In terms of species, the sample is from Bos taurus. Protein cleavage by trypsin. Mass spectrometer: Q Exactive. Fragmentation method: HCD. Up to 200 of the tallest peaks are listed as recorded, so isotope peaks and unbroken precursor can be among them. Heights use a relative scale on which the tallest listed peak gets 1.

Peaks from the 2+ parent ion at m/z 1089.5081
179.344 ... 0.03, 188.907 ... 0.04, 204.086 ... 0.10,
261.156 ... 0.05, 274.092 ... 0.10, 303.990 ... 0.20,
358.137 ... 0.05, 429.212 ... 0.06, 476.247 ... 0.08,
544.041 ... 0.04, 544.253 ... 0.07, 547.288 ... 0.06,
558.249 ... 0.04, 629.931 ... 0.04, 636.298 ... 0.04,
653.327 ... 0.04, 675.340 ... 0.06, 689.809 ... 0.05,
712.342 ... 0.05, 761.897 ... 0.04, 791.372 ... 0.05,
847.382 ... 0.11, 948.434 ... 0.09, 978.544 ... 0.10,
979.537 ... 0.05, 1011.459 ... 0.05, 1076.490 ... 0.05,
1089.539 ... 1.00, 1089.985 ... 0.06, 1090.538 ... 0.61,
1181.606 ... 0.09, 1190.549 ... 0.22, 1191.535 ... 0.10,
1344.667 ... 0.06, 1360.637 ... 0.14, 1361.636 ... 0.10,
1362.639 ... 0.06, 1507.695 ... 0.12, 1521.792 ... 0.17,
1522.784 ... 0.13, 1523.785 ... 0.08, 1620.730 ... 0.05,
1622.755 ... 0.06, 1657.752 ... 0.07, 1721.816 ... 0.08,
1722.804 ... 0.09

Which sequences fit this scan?
NADGVTLM(ox)GINQTGDQASQNK
Assignment confidence: very high, 99%
Could also be: -

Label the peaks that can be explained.
y11 = 1190.549, y13 = 1360.637, y14 = 1507.695, y8 = 847.382, y13 isotope = 1361.636, y9 = 948.434, y4 = 476.247, y16 = 1721.816, y13 2nd isotope = 1362.639, y5 = 547.288, y6 = 675.340, y2 = 261.156, b4 = 358.137, y10 = 1076.490, b7-H2O = 653.327, b6 = 558.249

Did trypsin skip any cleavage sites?
No, none.